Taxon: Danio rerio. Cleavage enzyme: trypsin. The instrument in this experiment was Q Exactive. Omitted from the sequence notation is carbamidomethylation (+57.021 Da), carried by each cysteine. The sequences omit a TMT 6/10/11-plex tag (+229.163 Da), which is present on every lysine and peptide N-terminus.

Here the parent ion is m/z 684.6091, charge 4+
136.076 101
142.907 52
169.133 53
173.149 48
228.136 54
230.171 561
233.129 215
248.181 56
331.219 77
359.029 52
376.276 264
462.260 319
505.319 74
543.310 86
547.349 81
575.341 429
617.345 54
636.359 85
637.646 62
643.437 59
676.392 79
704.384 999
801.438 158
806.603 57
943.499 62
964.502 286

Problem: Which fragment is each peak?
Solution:
mz,ion
136.08,immonium Y
228.14,internal VQ
230.17,cleaved tag
331.22,b1
376.28,y1
462.26,b2
505.32,y2
547.35,a3
575.34,b3
636.36,internal YKD
676.39,a4
704.38,b4
801.44,b5
964.50,b6

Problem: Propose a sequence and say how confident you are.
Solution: TMLEPYVQEYKDQM[+15.9949]EK
Reliability: 99%
Could also be: none found

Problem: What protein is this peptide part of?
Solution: Apolipoprotein A-Ib (apoa1b, A0A0R4IKF0), residues 199 to 214.

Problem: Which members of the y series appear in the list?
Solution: y1 and y2.

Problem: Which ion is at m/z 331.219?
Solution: m/z 331.219, ion b1, the first residue (T), charge 1+.